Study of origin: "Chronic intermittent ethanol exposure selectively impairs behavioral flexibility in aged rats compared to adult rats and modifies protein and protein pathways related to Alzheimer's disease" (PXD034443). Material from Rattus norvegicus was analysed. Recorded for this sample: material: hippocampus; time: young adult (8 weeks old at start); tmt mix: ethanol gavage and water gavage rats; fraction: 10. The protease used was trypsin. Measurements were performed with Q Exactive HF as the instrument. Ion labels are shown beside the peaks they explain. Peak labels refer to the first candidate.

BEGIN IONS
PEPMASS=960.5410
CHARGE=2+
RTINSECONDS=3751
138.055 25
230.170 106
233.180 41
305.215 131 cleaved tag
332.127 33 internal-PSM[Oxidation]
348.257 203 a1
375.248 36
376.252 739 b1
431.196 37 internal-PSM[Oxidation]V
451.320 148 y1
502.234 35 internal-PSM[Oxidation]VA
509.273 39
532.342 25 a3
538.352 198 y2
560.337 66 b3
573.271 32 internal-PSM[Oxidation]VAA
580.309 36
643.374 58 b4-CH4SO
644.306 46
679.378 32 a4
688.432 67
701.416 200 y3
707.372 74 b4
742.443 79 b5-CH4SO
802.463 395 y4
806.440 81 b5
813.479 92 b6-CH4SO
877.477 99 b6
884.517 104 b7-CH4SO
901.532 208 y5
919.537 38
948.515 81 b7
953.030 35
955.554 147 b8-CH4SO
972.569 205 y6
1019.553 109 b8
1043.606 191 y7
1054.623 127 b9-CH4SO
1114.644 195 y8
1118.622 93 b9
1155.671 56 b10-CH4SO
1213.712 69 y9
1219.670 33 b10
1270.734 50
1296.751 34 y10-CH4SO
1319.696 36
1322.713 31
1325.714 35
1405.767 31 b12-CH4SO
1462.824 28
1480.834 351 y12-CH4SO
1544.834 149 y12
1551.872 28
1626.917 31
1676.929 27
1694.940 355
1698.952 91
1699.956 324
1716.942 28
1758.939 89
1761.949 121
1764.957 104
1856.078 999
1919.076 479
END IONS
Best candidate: [TMTpro]-APSM[Oxidation]VAAAVTYSK[TMTpro]
Est. probability: 0.99
Mass error: -0.5 ppm
Share of listed intensity explained: 60%
Bond coverage: 11 of 12
Protein: ATP synthase F(0) complex subunit g, mitochondrial (Atp5mg, Q6PDU7)
Protein's organism: Rattus norvegicus